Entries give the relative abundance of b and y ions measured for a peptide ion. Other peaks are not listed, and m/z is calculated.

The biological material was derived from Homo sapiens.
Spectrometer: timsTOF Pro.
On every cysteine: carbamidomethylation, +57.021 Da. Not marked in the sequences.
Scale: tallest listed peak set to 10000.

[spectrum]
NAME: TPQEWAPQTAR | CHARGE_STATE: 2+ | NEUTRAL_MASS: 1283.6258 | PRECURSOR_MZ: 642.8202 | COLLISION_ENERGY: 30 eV
peak, m/e, Height, ion
1, 246.1561, 7720, y2
2, 327.1663, 5371, b3
3, 347.2037, 6646, y3
4, 456.2089, 6240, b4
5, 475.2623, 6509, y4
6, 572.3151, 10000, y5
7, 642.2882, 7383, b5
8, 643.3522, 7314, y6
9, 713.3253, 1410, b6
10, 810.3781, 6509, b7
11, 829.4315, 8857, y7
12, 958.4741, 2147, y8
13, 1086.5327, 3826, y9

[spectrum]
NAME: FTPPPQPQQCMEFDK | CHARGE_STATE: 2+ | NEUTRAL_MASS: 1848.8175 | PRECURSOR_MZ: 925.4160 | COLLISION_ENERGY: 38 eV
peak, m/e, Height, ion
1, 346.1761, 9536, b3
2, 538.2507, 10000, y4
3, 668.3402, 3022, b6
4, 957.3805, 4651, y7
5, 1182.4918, 7905, y9

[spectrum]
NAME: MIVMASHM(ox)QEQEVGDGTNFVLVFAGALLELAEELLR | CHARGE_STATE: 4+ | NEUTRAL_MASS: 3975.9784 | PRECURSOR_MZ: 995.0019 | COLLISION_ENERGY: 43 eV
peak, m/e, Height, ion
1, 401.2871, 5259, y3
2, 530.3297, 3125, y4
3, 546.2778, 6562, b5
4, 587.7563, 8853, b10++
5, 599.8557, 10000, y10++
6, 651.7856, 9585, b11++
7, 659.3723, 3281, y5
8, 716.3069, 5835, b12++
9, 730.4094, 5884, y6
10, 765.8411, 2500, b13++
11, 843.4935, 4636, y7
12, 851.8653, 4375, b15++
13, 917.4042, 2344, b8
14, 972.5360, 3386, y8
15, 987.9213, 3020, b18++
16, 1045.4628, 5000, b9
17, 1061.4556, 3125, b19++
18, 1085.6201, 2917, y9
19, 1167.5317, 5259, b21++
20, 1174.5054, 5312, b10
21, 1195.6520, 6094, y22++
22, 1198.7042, 4062, y10
23, 1217.0660, 2917, b22++
24, 1326.7627, 2708, y12
25, 1431.6066, 5103, b12
26, 1530.6749, 1250, b13

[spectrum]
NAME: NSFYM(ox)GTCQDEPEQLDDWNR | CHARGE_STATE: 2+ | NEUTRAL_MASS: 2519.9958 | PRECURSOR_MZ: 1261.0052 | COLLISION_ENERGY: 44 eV
peak, m/e, Height, ion
1, 512.2140, 5493, b4
2, 590.2681, 10000, y4
3, 705.2951, 3936, y5
4, 716.2708, 4426, b6
5, 818.3792, 3853, y6
6, 1172.5331, 6968, y9

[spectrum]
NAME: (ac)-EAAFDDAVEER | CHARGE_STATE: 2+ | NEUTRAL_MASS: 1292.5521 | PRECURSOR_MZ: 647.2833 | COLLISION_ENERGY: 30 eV
peak, m/e, Height, ion
1, 243.0975, 6416, b2
2, 304.1616, 3899, y2
3, 433.2041, 9497, y3
4, 576.2300, 10000, b5
5, 861.3625, 3711, b8
6, 990.4051, 755, b9
7, 1051.4691, 3145, y9

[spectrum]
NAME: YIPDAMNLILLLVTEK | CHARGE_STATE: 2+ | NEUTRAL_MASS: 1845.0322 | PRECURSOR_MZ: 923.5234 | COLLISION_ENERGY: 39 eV
peak, m/e, Height, ion
1, 277.1547, 6914, b2
2, 374.2074, 5371, b3
3, 377.2031, 3154, y3
4, 476.2715, 6709, y4
5, 489.2344, 6377, b4
6, 560.2715, 4160, b5
7, 589.3555, 4294, y5
8, 691.3120, 10000, b6
9, 702.4396, 9531, y6
10, 805.3549, 9731, b7
11, 815.5237, 2820, y7
12, 918.4390, 5503, b8
13, 928.6077, 5840, y8
14, 1031.5231, 4966, b9
15, 1144.6071, 1812, b10
16, 1155.7347, 4966, y10
17, 1257.6912, 3557, b11
18, 1286.7753, 2886, y11
19, 1357.8124, 5571, y12
20, 1472.8392, 4094, y13
21, 1569.8921, 2416, y14
22, 1570.8914, 3088, b14

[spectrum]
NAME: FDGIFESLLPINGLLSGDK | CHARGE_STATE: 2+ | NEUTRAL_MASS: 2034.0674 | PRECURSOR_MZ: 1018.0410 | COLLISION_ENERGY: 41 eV
peak, m/e, Height, ion
1, 262.1397, 9150, y2
2, 320.1241, 4248, b3
3, 406.1932, 4314, y4
4, 433.2082, 10000, b4
5, 519.2773, 8628, y5
6, 632.3614, 2876, y6
7, 689.3828, 2418, y7
8, 796.3512, 2942, b7
9, 803.4258, 6929, y8
10, 909.4352, 654, b8
11, 916.5098, 2026, y9
12, 1013.5626, 5034, y10
13, 1022.5193, 3594, b9
14, 1126.6466, 1635, y11
15, 1239.7307, 4968, y12

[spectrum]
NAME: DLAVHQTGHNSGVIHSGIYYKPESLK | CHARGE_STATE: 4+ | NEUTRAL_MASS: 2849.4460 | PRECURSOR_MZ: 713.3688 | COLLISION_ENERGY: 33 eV
peak, m/e, Height, ion
1, 300.1554, 6538, b3
2, 383.1981, 5322, b7++
3, 480.2383, 5703, b9++
4, 536.2827, 5063, b5
5, 537.2598, 4871, b10++
6, 573.3243, 2693, y5
7, 580.7758, 5449, b11++
8, 609.2865, 10000, b12++
9, 642.8453, 3911, y11++
10, 664.3413, 3655, b6
11, 701.4192, 3269, y6
12, 711.3748, 6602, y12++
13, 715.3628, 7051, b14++
14, 767.9169, 5322, y13++
15, 822.4105, 3845, b8
16, 827.4083, 5322, b16++
17, 845.9618, 6729, y15++
18, 864.4825, 2307, y7
19, 889.4778, 1154, y16++
20, 959.4694, 3975, b9
21, 1139.5718, 4551, b21++

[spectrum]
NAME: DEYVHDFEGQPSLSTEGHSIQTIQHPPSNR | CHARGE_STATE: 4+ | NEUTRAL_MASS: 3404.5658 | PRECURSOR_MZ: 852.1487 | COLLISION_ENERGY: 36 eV
peak, m/e, Height, ion
1, 237.1270, 6992, y4++
2, 285.6534, 5493, y5++
3, 408.1401, 4683, b3
4, 473.2467, 6245, y4
5, 507.2086, 5088, b4
6, 518.2064, 6416, b8++
7, 525.2780, 1329, y9++
8, 570.2994, 2659, y5
9, 610.7463, 5952, b10++
10, 644.2675, 4336, b5
11, 645.8493, 7051, y11++
12, 659.2728, 8672, b11++
13, 689.3653, 4797, y12++
14, 707.3583, 4392, y6
15, 759.2944, 3757, b6
16, 759.3308, 5840, b13++
17, 786.4055, 10000, y14++
18, 835.4169, 2544, y7
19, 850.9268, 2659, y15++
20, 853.3707, 9883, b15++
21, 901.4506, 5259, y16++
22, 944.9667, 1735, y17++
23, 946.4026, 4509, b17++
24, 1035.4054, 1214, b8
25, 1058.4481, 6533, b19++
26, 1092.4269, 2832, b9

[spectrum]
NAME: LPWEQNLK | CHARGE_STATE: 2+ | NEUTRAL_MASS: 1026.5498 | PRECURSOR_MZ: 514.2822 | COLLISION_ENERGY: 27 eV
peak, m/e, Height, ion
1, 502.2984, 5225, y4
2, 631.3409, 3604, y5
3, 768.3675, 3154, b6
4, 817.4203, 811, y6
5, 881.4516, 10000, b7
6, 914.4730, 2793, y7

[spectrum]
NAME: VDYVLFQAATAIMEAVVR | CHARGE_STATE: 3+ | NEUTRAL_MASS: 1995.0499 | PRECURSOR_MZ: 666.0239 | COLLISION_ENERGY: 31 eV
peak, m/e, Height, ion
1, 378.1660, 7222, b3
2, 444.2929, 5986, y4
3, 477.2344, 6113, b4
4, 495.2761, 7158, y9++
5, 704.3760, 10000, y6
6, 817.4600, 2964, y7
7, 1007.5197, 1173, b9

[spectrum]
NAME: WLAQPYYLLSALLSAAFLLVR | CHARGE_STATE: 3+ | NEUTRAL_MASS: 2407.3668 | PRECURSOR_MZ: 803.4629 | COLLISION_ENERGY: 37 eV
peak, m/e, Height, ion
1, 324.2156, 10000, y5++
2, 718.4610, 4221, y6
3, 876.5302, 5503, y8
4, 922.4457, 7339, b7
5, 989.6143, 7524, y9

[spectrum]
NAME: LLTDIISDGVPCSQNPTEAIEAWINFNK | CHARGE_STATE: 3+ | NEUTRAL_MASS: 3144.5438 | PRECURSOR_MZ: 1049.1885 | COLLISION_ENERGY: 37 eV
peak, m/e, Height, ion
1, 443.2500, 9038, b4
2, 556.3341, 10000, b5
3, 669.4182, 8462, b6
4, 766.8908, 8848, y13++
5, 871.4771, 3269, b8
6, 892.4676, 3462, y7
7, 1027.5670, 5098, b10
8, 1059.9993, 6826, y18++
9, 1109.5334, 5479, y19++
10, 1205.6313, 2693, y10
11, 1284.6504, 1058, b12

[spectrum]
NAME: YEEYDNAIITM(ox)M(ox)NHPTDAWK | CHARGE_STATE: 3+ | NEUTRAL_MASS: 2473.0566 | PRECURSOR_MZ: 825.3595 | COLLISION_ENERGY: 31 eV
peak, m/e, Height, ion
1, 293.1132, 7480, b2
2, 333.1921, 3076, y2
3, 422.1558, 10000, b3
4, 585.2191, 5312, b4
5, 631.7682, 8462, y10++
6, 682.2921, 7480, y11++
7, 700.2461, 4546, b5
8, 717.3566, 4336, y6
9, 738.8342, 8672, y12++
10, 795.3762, 6782, y13++
11, 814.2890, 2517, b6
12, 885.3261, 3845, b7
13, 887.9162, 7622, y15++
14, 945.4297, 5596, y16++
15, 1026.9613, 5596, y17++
16, 1091.4827, 6504, y18++
17, 1156.0039, 7134, y19++